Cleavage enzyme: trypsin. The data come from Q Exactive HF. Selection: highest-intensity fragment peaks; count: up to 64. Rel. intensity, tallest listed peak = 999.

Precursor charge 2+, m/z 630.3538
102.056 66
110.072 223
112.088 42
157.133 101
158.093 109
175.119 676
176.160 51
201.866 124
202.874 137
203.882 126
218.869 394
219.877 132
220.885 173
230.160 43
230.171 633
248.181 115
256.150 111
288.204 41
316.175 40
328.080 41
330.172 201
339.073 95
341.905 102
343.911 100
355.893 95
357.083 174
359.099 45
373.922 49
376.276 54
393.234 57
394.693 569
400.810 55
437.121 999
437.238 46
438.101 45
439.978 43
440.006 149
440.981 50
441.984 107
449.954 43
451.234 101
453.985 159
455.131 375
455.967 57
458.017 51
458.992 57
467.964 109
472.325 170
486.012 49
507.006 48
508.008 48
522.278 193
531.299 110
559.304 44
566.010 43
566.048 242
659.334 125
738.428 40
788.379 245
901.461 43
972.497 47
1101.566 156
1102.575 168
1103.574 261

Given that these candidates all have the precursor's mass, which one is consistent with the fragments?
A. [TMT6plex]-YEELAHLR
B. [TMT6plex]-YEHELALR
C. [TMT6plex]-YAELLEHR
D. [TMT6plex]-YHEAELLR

Candidate B. Matched b and y fragment ions: 6 for A, 12 for B, 2 for C and 5 for D.

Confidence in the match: 99%
What each peak is:
y1 175.119
whole tag 230.171
b4(2+) 394.693
b4 788.379
imm H 110.072
b2 522.278
y4 472.325
b3 659.334
y1-NH3 158.093
b5(2+) 451.234
imm E 102.056
b1 393.234
b6 972.497
b5 901.461
imm R-NH3 112.088
y2 288.204
y6 738.428